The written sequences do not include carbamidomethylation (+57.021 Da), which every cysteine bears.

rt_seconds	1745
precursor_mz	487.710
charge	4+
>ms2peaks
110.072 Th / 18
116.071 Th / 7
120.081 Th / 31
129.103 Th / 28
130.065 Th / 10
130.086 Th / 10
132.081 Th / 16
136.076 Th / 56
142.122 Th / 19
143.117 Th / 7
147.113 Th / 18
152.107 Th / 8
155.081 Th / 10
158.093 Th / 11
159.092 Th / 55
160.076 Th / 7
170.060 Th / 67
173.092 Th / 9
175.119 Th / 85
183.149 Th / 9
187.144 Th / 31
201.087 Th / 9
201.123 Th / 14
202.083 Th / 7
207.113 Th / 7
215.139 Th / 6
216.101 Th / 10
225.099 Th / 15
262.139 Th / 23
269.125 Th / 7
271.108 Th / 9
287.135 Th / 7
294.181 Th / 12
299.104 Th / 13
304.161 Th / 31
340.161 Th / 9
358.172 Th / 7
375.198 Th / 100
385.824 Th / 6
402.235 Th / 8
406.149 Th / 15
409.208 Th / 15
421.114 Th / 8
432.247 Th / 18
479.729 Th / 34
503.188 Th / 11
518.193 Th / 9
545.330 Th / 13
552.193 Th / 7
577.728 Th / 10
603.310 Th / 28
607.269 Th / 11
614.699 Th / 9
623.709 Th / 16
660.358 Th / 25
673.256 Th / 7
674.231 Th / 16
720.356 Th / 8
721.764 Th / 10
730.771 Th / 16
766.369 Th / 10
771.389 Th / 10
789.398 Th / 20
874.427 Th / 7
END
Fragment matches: 110.072: imm. H, 120.081: imm. F, 136.076: imm. Y, 158.093: y1-NH3, 173.092: int. AE-CO, 175.119: y1, 187.144: a2, 201.087: int. AE, 202.083: int. SN, 215.139: b2, 225.099: int. HS, 287.135: y2-NH3, 304.161: y2, 358.172: y3-NH3, 375.198: y3, 518.193: b10++, 603.310: y5, 673.256: b12++, 721.764: b13-H2O++, 730.771: b13++, 766.369: y6
First choice: LTSNAGNDHSFYDLAER with a calcium ion in place of two protons (+37.947 Da) (unlocalised) (0.90)
From protein: Fibrinogen alpha chain (LOC106578169, A0A1S3N9Y0) | Protein positions: 114-130 | Protein's organism: Salmo salar | Observed mass: 1946.811 Da

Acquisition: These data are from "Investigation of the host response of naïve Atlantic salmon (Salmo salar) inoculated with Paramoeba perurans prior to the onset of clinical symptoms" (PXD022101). Origin (species): Salmo salar. Sample conditions: material: blood serum. The protease here was trypsin. Recorded with HCD fragmentation (instrument: Q Exactive).